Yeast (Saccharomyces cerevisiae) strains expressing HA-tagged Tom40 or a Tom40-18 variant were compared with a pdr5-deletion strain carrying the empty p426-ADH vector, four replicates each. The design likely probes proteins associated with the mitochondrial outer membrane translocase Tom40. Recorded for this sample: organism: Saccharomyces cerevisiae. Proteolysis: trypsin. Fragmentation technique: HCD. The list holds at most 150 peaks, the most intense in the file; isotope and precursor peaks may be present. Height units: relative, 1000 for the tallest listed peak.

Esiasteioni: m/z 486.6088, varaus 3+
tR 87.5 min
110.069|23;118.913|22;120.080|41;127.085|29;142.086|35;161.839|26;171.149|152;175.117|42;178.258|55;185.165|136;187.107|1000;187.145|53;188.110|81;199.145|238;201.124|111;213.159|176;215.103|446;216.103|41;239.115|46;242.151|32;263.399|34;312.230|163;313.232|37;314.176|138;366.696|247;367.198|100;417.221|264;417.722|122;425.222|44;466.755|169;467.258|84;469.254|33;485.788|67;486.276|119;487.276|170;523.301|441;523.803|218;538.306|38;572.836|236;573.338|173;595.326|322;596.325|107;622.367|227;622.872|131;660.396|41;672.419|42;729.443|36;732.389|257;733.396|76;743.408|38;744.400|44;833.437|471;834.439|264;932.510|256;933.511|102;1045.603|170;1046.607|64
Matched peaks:
110.069 H immonium
175.117 y_1
187.107 a_2
188.110 a_2 isotope
199.145 internal VV
201.124 internal VT
215.103 b_2
239.115 internal TH
312.230 internal VVL
313.232 internal VVL isotope
314.176 b_3
366.696 y_6^2
367.198 y_6^2 isotope
417.221 y_7^2
417.722 y_7^2 isotope
425.222 y_3
466.755 y_8^2
467.258 y_8^2 isotope
523.301 y_9^2
523.803 y_9^2 isotope
538.306 y_4
572.836 y_10^2
573.338 y_10^2 isotope
595.326 y_5
596.325 y_5 isotope
622.367 y_11^2
622.872 y_11^2 isotope
732.389 y_6
733.396 y_6 isotope
833.437 y_7
834.439 y_7 isotope
932.510 y_8
933.511 y_8 isotope
1045.603 y_9
1046.607 y_9 isotope
Putative peptide: DVVVLVTHGIYSR
Confidence in the match: very strong
Could also be: none in contention
Modifications: none | Molecular formula: C66H108N18O19 | Monoisotopic mass: 1456.8038 Da | Precursor mass error: +0.5 ppm | Precursor neutral mass: 1456.805 Da